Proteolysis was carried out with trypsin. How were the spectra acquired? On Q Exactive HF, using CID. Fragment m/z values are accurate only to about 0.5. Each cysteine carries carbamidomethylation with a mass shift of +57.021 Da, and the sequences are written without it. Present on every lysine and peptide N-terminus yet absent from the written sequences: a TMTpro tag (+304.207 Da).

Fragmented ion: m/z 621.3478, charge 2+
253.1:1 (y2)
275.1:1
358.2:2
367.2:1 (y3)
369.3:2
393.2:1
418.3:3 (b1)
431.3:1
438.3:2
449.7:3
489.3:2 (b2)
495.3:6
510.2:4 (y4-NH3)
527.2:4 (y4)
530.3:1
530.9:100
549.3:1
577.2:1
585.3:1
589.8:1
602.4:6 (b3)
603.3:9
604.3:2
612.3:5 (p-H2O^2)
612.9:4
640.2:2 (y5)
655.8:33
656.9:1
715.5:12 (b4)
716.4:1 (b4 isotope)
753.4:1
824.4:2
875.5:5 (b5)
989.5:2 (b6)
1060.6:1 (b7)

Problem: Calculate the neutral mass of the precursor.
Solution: The expression (m/z − 1.00728) × 2 evaluates to 1240.681 Da.

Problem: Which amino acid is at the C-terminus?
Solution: Residue: tyrosine (Y).

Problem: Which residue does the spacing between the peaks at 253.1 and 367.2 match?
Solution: The step is 114.1; asparagine (N) has residue mass 114.0 and matches it.

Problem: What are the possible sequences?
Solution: IALLCNAY 99%

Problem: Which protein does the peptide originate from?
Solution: Mediator of RNA polymerase II transcription subunit 23 (MED23, Q9ULK4), residues 474 to 481.

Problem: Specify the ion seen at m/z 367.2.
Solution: m/z 367.2 corresponds to y3, i.e. the last 3 residues (NAY), charge 1+.

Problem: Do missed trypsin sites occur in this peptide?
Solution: Missed cleavages: none.

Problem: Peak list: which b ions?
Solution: b1, b2, b3, b4, b5, b6 and b7.